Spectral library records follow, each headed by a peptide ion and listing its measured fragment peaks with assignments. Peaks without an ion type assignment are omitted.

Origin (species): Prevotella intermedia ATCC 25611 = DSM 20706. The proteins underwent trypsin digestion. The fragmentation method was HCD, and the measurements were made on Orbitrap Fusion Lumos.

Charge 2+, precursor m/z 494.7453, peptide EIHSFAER
86.096/6 (Imm-L/I)
102.055/2 (a1)
110.071/62 (Imm-H)
112.087/2 (Imm-R-NH3)
120.080/5 (Imm-F)
158.092/3 (y1-NH3)
175.119/19 (y1)
215.139/32 (a2)
225.098/9 (internal-HS)
251.150/5 (internal-IH)
287.135/2 (y2-NH3)
304.161/2 (y2)
358.172/3 (y3-NH3)
362.182/21 (b3-H2O)
364.677/35 (y6-H2O++)
373.683/81 (y6++)
375.199/11 (y3)
380.193/16 (b3)
421.219/3 (y7-H2O++)
430.225/5 (y7++)
449.215/4 (b4-H2O)
467.226/2 (b4)
485.741/33 (precursor-H2O++)
522.267/24 (y4)
591.289/4 (y5-H2O)
609.299/100 (y5)
667.320/2 (b6-H2O)
729.333/2 (y6-NH3)
746.358/36 (y6)
Certainty: 0.99

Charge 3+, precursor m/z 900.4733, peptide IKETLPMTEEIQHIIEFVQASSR
110.071/12 (Imm-H)
120.080/9 (Imm-F)
242.186/20 (b2)
324.174/9 (y6++)
472.277/15 (b4)
548.281/11 (y5)
585.362/16 (b5)
588.235/20 (internal-PMTEE)
701.317/13 (internal-PMTEEI)
794.419/11 (y7)
923.458/24 (y8)
1036.543/75 (y9)
1058.032/66 (y18++)
1058.533/100 (y18++ isotope)
1149.625/40 (y10)
1165.094/14 (y20++)
1229.613/14 (y21++)
1286.683/43 (y11)
1414.743/39 (y12)
Certainty: 0.99

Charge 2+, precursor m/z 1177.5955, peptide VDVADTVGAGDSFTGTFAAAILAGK
129.102/28 (y1-H2O)
147.113/31 (y1)
187.107/31 (a2)
204.134/53 (y2)
215.103/51 (b2)
270.108/31 (internal-ADT-H2O)
275.172/68 (y3)
286.140/63 (internal-DVA)
288.119/40 (internal-ADT)
298.140/25 (internal-DTV-H2O)
314.171/95 (b3)
316.149/21 (internal-DTV)
385.208/40 (b4)
387.187/17 (internal-VADT)
388.256/100 (y4)
401.168/39 (internal-DVAD)
500.237/33 (b5)
501.340/40 (y5)
572.377/52 (y6)
583.273/79 (b6-H2O)
601.285/50 (b6)
643.415/46 (y7)
682.340/29 (b7-H2O)
700.351/16 (b7)
714.449/36 (y8)
861.520/30 (y9)
1019.589/47 (y11)
1120.637/29 (y12)
1121.640/36 (y12 isotope)
1526.785/37 (y16)
1527.782/49 (y16 isotope)
1597.815/17 (y17)
1654.842/46 (y18)
Certainty: 0.99

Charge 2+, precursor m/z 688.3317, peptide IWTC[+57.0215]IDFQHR
110.071/9 (Imm-H)
159.092/23 (Imm-W)
175.119/20 (y1)
234.091/3 (internal-TC[+57.0215]-CO)
260.139/3 (internal-WT-CO)
262.086/12 (internal-TC[+57.0215])
272.176/43 (a2)
288.135/5 (internal-WT)
295.151/3 (y2-NH3)
300.171/38 (b2)
312.178/13 (y2)
383.208/3 (b3-H2O)
401.219/5 (b3)
440.237/9 (y3)
488.228/7 (y7++)
490.197/3 (internal-TC[+57.0215]ID)
529.746/5 (y8-H2O++)
538.752/11 (y8++)
570.280/3 (y4-NH3)
587.305/44 (y4)
622.786/3 (y9-H2O++)
623.281/13 (y9-NH3++)
623.781/13 (y9-NH3++ isotope)
631.791/6 (y9++)
632.292/6 (y9++ isotope)
685.307/4 (y5-NH3)
702.332/45 (y5)
815.416/31 (y6)
958.423/4 (y7-NH3)
975.446/42 (y7)
1058.486/3 (y8-H2O)
1059.474/7 (y8-NH3)
1076.494/100 (y8)
1262.569/6 (y9)
1263.575/7 (y9 isotope)
Certainty: 0.99

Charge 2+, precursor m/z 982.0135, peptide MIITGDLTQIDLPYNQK
147.113/4 (y1)
215.139/11 (internal-IT)
217.137/56 (a2)
230.114/4 (internal-TQ)
245.132/45 (b2)
257.161/5 (y2-H2O)
258.145/7 (y2-NH3)
261.123/4 (internal-PY)
274.104/10 (internal-TGD)
275.173/9 (y2)
358.216/7 (b3)
372.187/6 (y3-NH3)
374.208/4 (internal-LPY)
375.167/10 (internal-PYN)
387.188/17 (internal-ITGD)
389.215/15 (y3)
459.263/6 (b4)
503.225/9 (internal-PYNQ)
552.278/4 (y4)
631.314/12 (b6)
632.306/17 (y5-NH3)
649.331/100 (y5)
745.394/4 (y6-NH3)
762.414/25 (y6)
877.441/17 (y7)
973.501/4 (b9)
990.525/10 (y8)
1101.563/4 (y9-NH3)
1102.559/5 (y9-NH3 isotope)
1118.584/6 (y9)
1119.586/7 (y9 isotope)
1219.630/13 (y10)
1504.760/6 (y13)
1505.766/9 (y13 isotope)
1605.810/7 (y14)
1606.809/9 (y14 isotope)
Certainty: 0.99